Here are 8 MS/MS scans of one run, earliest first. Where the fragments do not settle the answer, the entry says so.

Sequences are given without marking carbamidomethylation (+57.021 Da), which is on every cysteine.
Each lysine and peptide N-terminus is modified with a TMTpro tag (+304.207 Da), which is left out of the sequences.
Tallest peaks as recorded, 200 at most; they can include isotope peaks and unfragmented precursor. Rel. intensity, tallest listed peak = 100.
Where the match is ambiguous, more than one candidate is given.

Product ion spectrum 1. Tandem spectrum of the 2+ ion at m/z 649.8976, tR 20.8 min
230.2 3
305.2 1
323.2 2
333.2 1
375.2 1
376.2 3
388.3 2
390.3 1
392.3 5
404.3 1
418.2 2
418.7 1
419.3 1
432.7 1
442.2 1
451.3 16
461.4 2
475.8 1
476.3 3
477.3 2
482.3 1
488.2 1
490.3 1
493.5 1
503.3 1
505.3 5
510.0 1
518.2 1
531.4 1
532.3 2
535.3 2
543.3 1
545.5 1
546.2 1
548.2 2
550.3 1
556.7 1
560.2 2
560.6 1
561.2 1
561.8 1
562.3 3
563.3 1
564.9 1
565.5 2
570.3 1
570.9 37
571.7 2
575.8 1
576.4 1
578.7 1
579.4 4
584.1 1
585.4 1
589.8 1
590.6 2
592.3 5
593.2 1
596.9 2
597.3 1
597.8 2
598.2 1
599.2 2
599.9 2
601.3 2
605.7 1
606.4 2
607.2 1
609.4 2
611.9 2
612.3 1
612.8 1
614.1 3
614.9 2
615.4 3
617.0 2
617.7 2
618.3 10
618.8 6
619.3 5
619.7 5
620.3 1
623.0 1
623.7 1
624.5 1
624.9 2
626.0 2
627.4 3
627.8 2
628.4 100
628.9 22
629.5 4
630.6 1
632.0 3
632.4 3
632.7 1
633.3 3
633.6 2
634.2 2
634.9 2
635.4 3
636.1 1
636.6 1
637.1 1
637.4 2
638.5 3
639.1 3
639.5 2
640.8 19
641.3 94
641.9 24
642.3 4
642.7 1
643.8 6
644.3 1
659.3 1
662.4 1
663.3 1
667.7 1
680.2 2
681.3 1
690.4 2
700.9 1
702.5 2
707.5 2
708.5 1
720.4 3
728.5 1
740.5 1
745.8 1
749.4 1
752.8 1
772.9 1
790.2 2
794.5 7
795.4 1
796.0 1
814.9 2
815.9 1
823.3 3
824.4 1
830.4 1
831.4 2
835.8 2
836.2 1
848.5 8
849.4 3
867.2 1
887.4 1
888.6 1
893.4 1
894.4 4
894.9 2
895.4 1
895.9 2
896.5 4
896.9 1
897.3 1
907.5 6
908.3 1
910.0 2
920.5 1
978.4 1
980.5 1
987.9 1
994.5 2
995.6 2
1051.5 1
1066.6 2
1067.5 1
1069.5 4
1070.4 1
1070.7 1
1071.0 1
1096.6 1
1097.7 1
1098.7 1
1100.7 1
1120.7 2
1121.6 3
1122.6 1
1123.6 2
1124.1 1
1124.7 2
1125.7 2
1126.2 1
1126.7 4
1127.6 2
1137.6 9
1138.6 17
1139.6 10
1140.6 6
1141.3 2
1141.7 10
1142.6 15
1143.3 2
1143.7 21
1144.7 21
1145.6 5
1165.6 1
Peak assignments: nothing assigned
Match: unassigned

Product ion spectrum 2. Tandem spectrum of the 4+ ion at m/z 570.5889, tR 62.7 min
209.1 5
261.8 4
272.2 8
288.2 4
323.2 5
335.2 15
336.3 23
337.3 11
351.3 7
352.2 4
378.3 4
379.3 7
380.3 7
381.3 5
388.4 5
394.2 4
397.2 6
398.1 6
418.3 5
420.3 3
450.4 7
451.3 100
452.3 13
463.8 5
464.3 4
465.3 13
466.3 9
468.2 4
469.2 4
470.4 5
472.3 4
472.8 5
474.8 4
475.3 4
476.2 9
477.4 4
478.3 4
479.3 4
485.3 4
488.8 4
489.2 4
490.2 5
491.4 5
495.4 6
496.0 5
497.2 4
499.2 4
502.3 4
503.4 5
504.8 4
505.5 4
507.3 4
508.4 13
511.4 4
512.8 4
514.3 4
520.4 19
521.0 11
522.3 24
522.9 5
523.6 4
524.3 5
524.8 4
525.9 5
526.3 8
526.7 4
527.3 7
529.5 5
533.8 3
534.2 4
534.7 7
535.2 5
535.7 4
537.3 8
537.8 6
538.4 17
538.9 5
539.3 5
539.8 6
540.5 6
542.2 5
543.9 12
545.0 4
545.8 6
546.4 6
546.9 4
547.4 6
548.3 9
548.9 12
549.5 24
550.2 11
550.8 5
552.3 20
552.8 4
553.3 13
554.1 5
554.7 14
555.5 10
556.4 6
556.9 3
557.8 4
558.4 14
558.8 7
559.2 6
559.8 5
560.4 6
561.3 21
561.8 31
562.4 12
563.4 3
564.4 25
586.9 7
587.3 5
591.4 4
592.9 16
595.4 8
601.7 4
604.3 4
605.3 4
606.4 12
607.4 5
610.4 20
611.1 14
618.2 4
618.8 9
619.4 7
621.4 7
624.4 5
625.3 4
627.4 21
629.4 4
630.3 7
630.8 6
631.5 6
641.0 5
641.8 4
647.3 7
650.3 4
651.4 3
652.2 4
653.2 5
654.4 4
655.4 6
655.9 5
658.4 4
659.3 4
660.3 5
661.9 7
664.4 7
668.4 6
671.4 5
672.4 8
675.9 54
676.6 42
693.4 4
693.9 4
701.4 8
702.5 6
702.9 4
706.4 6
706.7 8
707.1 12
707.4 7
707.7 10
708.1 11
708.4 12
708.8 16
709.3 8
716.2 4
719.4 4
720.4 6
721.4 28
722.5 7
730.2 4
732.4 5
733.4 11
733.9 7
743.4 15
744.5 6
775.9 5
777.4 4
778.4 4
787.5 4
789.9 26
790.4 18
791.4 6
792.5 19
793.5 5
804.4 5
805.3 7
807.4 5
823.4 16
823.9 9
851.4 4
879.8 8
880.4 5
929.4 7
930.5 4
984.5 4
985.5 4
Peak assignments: y(1) = 451.3, y(2) = 564.4, y(3) = 701.4, y(9)^2 = 627.4, y(10)^2 = 675.9, b(3) = 606.4, b(4) = 721.4, b(5) = 792.5, b(6)^2 = 465.3, b(8)^2 = 561.8, b(12)^2 = 733.4, b(13)^2 = 789.9, y(1)+i = 452.3, b(3)+i = 607.4, b(4)+i = 722.5, b(5)+i = 793.5
Match: SITDAHPPGTAILHIK, 0.98

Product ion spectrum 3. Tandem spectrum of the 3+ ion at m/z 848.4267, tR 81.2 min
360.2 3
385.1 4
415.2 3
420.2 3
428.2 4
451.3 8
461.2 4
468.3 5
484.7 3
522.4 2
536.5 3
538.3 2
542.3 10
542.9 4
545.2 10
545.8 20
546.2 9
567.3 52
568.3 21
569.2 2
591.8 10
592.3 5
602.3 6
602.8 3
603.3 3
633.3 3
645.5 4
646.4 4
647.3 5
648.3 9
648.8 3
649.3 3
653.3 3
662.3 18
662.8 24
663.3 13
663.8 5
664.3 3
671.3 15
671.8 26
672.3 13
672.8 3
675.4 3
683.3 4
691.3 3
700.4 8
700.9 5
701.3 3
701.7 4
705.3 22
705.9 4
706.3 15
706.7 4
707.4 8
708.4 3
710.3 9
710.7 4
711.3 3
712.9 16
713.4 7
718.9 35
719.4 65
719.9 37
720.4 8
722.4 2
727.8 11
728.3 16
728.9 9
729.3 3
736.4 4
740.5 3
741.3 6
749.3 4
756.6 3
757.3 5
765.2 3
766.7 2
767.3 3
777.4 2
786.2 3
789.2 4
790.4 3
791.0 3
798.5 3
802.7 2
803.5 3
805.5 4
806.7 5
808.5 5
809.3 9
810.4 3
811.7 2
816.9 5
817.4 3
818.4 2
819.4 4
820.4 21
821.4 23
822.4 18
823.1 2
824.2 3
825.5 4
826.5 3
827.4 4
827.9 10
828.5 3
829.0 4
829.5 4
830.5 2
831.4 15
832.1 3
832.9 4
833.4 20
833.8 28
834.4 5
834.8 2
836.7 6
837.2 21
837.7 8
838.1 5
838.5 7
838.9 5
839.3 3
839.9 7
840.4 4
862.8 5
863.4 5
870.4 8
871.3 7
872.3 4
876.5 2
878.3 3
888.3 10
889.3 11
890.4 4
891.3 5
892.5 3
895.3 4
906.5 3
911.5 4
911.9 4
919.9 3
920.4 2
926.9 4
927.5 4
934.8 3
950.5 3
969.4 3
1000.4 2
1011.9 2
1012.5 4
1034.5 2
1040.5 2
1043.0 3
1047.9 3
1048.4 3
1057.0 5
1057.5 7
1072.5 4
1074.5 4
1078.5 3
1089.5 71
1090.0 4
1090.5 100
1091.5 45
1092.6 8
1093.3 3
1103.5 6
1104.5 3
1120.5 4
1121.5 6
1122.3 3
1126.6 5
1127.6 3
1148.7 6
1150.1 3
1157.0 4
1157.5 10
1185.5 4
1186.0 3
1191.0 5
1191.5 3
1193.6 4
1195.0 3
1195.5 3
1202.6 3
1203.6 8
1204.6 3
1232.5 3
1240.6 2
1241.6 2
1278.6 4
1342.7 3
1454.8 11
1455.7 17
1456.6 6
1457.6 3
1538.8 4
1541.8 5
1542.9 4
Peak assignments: y(4) = 360.2, y(5) = 461.2, y(7) = 705.3, y(8) = 820.4, y(9) = 891.3, y(11) = 1089.5, y(11)^2 = 545.8, y(12) = 1202.6, b(1) = 468.3, b(2) = 567.3, b(5) = 808.5, b(9) = 1126.6, b(10) = 1240.6, b(11)^2 = 671.8, b(12) = 1454.8, b(12)^2 = 728.3, y(14)-H2O^2 = 700.4, b(11)-H2O^2 = 662.3, b(12)-H2O^2 = 718.9, b(2)+i = 568.3, y(9)+i = 892.5, b(9)+i = 1127.6
Match: YVPGSSGSSNTLPTADPFTGAGR, 0.95

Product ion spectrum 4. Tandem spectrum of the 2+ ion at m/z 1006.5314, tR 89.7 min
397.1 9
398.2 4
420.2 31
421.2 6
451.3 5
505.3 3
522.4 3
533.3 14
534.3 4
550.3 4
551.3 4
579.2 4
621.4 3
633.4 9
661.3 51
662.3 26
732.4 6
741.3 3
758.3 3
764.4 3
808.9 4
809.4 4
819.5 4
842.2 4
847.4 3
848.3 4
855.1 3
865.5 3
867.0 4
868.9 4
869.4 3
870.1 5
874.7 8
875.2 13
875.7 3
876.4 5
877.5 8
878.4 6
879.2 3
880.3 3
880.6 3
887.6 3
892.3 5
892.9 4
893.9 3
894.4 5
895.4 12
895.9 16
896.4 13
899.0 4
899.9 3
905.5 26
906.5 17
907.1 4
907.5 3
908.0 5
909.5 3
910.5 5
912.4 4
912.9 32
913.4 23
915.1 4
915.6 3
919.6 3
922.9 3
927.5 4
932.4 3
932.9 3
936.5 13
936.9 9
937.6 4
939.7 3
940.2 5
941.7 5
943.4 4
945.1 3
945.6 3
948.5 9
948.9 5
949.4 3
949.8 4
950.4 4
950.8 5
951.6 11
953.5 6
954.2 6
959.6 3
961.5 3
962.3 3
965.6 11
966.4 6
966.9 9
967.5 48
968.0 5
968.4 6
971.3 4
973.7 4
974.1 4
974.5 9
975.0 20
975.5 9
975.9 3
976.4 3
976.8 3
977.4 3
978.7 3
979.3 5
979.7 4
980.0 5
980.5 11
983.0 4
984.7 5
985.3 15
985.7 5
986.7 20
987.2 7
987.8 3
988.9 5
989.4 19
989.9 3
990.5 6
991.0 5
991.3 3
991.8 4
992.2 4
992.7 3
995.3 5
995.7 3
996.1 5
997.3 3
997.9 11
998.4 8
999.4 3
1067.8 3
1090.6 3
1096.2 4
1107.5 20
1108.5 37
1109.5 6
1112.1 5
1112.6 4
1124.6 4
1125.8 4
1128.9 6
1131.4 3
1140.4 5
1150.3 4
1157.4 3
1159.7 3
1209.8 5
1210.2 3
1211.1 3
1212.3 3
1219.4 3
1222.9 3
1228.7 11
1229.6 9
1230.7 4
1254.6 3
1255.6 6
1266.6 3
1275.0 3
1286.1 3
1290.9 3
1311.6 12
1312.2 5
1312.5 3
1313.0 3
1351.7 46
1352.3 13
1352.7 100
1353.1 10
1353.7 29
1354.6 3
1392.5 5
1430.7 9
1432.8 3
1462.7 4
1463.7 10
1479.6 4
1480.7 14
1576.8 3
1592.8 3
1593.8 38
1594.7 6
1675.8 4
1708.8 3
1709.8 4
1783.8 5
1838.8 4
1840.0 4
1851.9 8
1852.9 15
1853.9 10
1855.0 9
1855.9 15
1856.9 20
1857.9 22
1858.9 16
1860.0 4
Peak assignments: y(4) = 550.3, y(5) = 621.4, y(7) = 909.5, y(9) = 1107.5, y(10) = 1254.6, y(11) = 1351.7, y(12) = 1479.6, y(13) = 1592.8, b(1) = 420.2, b(2) = 533.3, b(3) = 661.3, b(4) = 758.3, b(5) = 905.5, y(6)-NH3 = 732.4, b(4)-NH3 = 741.3, a(2) = 505.3, a(3) = 633.4, a(5) = 877.5, a(6) = 974.5, b(1)+i = 421.2, b(2)+i = 534.3, b(3)+i = 662.3, b(5)+i = 906.5
Match: DLQPFPTCQALVYR, 0.50

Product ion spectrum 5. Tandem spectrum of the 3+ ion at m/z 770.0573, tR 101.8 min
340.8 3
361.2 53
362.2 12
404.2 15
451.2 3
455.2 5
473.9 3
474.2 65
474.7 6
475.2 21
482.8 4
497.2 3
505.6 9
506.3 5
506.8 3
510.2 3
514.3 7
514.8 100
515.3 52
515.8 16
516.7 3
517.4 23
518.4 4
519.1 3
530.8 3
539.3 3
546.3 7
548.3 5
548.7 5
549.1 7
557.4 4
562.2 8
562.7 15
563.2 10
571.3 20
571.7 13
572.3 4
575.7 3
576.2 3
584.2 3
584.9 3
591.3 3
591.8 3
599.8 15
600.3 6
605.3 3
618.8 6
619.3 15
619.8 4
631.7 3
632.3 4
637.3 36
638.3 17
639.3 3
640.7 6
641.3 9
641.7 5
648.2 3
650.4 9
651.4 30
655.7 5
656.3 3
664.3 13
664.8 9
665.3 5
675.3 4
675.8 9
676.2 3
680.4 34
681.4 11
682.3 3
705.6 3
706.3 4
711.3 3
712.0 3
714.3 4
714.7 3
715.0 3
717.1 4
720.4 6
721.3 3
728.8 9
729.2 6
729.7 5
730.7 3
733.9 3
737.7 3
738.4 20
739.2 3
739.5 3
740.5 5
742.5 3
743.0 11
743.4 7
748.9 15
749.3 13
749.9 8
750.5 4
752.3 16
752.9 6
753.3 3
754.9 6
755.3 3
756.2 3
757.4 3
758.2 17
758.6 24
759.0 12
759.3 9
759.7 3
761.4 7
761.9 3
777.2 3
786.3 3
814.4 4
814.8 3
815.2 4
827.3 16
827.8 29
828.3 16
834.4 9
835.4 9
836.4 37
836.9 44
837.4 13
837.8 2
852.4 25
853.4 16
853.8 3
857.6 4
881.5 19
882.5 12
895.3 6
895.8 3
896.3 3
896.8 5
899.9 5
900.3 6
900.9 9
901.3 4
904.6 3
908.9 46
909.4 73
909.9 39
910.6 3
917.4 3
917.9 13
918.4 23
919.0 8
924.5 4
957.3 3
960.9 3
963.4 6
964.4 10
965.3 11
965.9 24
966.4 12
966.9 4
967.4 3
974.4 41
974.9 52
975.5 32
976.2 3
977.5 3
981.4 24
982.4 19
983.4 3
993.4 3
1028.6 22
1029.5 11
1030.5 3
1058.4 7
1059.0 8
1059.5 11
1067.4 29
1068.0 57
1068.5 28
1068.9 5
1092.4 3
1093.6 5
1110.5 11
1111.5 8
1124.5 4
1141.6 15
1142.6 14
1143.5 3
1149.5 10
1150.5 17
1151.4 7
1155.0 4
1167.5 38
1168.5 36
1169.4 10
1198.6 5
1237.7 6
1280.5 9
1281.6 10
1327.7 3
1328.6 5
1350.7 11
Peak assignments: y(2) = 361.2, y(3) = 474.2, y(4) = 637.3, y(5) = 738.4, y(6) = 852.4, y(7) = 981.4, y(8) = 1110.5, y(9) = 1167.5, y(10) = 1280.5, y(10)^2 = 641.3, b(1) = 404.2, b(2) = 517.4, b(3) = 680.4, b(5) = 881.5, b(6) = 1028.6, b(6)^2 = 514.8, b(7) = 1141.6, b(8) = 1198.6, b(8)^2 = 599.8, b(9) = 1327.7, b(9)^2 = 664.3, b(10)^2 = 728.8, b(12)^2 = 836.9, b(13)^2 = 918.4, b(14)^2 = 974.9, b(15)^2 = 1068.0, y(4)-H2O = 619.3, y(6)-H2O = 834.4, y(6)-NH3 = 835.4, y(7)-NH3 = 964.4, b(13)-H2O^2 = 908.9, y(2)+i = 362.2, b(2)+i = 518.4, y(4)+i = 638.3, b(3)+i = 681.4, y(6)+i = 853.4, b(5)+i = 882.5, y(7)+i = 982.4, b(6)+i = 1029.5, y(8)+i = 1111.5
Match: VLYSNM[Oxidation]LGEENTYLWR, 0.99

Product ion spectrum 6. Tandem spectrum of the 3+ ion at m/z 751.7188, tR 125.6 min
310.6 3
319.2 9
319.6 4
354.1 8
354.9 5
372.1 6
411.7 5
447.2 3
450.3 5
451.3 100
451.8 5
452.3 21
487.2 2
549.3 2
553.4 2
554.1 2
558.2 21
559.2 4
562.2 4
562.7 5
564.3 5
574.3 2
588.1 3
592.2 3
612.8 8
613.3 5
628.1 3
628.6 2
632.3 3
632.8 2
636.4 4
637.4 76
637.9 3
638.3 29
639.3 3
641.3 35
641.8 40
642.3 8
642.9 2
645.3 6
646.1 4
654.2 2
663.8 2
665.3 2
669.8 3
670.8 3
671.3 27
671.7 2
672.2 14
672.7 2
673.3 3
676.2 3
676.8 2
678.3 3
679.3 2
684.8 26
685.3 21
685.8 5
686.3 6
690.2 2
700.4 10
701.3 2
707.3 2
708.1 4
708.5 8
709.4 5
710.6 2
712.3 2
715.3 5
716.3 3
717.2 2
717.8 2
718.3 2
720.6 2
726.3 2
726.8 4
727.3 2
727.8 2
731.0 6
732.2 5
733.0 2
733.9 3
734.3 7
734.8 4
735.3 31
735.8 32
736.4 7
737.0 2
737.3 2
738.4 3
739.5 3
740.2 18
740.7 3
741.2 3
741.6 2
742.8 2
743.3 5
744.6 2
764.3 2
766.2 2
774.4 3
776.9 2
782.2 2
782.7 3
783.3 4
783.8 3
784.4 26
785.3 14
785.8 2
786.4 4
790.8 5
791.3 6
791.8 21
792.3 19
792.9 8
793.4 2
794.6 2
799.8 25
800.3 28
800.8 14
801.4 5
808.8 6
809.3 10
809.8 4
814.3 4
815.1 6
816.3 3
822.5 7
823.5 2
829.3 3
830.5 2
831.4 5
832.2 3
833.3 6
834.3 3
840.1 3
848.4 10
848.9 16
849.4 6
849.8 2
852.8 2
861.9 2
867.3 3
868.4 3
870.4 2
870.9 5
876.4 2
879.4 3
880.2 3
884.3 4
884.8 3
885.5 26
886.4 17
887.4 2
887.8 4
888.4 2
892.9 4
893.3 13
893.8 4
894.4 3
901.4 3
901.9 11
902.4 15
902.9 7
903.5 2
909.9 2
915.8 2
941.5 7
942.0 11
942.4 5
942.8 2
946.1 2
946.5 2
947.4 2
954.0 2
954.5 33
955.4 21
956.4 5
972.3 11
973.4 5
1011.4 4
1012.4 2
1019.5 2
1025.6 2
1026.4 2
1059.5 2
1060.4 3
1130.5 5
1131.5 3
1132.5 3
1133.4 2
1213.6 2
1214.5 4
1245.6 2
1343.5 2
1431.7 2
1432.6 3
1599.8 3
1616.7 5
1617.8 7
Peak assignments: nothing assigned
Match: none found

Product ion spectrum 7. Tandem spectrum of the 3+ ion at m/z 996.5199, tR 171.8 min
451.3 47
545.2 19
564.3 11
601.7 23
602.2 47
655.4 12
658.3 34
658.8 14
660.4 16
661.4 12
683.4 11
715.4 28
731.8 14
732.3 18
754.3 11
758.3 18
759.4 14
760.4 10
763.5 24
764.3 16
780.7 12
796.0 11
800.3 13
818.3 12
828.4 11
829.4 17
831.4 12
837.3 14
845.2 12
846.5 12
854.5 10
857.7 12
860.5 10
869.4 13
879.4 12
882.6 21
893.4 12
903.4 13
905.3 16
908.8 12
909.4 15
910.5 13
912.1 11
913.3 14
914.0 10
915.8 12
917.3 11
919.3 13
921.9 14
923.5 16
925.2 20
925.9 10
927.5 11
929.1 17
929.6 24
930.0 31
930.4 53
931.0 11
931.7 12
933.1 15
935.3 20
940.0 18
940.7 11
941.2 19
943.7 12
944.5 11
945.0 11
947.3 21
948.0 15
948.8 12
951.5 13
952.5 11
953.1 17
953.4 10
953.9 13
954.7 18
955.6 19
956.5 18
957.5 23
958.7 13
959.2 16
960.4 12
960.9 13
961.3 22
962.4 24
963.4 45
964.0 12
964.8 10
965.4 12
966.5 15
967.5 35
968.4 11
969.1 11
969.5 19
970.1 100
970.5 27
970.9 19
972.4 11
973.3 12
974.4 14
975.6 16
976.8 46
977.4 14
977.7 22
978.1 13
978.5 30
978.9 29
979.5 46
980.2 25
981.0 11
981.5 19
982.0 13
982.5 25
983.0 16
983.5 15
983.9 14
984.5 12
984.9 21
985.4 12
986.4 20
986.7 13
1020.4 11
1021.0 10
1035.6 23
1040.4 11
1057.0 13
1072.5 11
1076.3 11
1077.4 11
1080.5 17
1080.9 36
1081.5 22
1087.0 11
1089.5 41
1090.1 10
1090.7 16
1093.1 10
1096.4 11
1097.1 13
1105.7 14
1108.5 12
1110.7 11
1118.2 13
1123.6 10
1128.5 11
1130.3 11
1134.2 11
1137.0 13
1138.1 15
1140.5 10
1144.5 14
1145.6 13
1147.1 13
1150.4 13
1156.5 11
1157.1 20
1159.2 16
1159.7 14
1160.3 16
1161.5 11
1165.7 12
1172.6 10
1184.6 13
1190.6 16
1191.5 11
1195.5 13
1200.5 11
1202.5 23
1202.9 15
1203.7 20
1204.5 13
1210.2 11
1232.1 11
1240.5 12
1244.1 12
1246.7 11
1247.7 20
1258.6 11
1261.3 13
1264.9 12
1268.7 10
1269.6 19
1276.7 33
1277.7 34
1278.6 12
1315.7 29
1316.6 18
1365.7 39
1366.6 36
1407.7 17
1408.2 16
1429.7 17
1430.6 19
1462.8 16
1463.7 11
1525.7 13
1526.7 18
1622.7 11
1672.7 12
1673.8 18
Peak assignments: y(5) = 602.2, y(6) = 715.4, y(11) = 1365.7, y(11)^2 = 683.4, y(12) = 1525.7, y(12)^2 = 763.5, y(13) = 1672.7, y(14)^2 = 893.4, y(21)^2 = 1277.7, b(3) = 660.4, b(5) = 903.4, b(7) = 1089.5, b(8) = 1202.5, b(9) = 1315.7, b(9)^2 = 658.3, b(10) = 1462.8, b(11) = 1622.7, b(12)^2 = 860.5, b(15)^2 = 1080.9, b(16)^2 = 1137.0, b(6)-NH3 = 957.5, b(6) or y(8)-NH3 = 974.4, b(8)-H2O or b(17)-H2O^2 = 1184.6, b(6)-NH3+i = 958.7, b(9)+i = 1316.6, y(11)+i = 1366.6, b(10)+i = 1463.7
Match: ELIQDADIIFCPYNYLLDAQIR, 0.99

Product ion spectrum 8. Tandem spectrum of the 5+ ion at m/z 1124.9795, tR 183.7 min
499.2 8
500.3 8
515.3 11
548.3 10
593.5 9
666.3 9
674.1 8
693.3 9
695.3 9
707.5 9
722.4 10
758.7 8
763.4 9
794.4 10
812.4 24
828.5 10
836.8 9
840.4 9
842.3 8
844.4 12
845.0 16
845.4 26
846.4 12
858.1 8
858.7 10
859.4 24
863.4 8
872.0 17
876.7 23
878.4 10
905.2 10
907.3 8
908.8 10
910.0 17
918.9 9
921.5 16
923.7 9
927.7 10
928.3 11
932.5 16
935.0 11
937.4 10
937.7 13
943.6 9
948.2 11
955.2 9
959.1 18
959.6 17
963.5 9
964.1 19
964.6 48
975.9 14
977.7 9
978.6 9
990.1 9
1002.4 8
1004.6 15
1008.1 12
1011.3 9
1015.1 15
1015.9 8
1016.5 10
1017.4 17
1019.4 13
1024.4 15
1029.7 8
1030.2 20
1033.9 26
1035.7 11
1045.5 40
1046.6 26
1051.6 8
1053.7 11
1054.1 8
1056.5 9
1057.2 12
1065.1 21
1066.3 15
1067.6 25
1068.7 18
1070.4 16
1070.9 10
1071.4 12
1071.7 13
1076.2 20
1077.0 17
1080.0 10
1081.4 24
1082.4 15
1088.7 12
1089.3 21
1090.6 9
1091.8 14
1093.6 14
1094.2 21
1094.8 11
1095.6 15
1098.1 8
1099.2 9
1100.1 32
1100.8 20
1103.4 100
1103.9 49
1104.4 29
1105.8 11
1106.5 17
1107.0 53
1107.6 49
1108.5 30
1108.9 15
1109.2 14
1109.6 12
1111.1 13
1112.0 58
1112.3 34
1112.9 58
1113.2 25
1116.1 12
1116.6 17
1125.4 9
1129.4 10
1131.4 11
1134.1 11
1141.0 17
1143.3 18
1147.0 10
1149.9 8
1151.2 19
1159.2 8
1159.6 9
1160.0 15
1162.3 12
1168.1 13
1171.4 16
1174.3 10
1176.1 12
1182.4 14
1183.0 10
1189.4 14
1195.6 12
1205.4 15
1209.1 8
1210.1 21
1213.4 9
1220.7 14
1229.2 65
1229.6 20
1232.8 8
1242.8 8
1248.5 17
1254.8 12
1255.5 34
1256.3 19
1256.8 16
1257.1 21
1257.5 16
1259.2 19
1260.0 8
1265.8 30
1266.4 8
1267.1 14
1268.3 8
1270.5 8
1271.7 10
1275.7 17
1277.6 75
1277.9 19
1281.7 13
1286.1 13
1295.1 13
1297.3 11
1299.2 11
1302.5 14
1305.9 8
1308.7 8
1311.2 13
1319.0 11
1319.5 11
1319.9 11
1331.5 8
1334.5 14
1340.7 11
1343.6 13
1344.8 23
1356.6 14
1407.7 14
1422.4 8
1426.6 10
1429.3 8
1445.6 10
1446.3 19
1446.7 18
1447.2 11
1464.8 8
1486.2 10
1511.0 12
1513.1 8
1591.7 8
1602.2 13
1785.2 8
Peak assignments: nothing assigned
Match: no reliable match

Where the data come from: Origin (species): Homo sapiens. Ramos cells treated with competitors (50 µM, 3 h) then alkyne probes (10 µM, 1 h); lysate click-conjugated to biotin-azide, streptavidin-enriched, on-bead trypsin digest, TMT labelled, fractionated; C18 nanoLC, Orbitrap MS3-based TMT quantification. Recorded for this sample: strain: Ramos; material: cells; extract: streptavidin enrichment of probe-labelled proteins (protein-directed ABPP); method: TMT multiplex, MS3, Orbitrap; multiplexed conditions: DMSO or competitors FWG-1A, FWG-1B, FWG-2A, FWG-2B (50 µM, 3 h) followed by alkyne probes FWG-3A, FWG-3B, FWG-4A, FWG-4B (10 µM, 1 h); fraction: 08. For digestion, trypsin was used. Dissociation method: CID. MS2 resolution: low (0.5 m/z tolerance).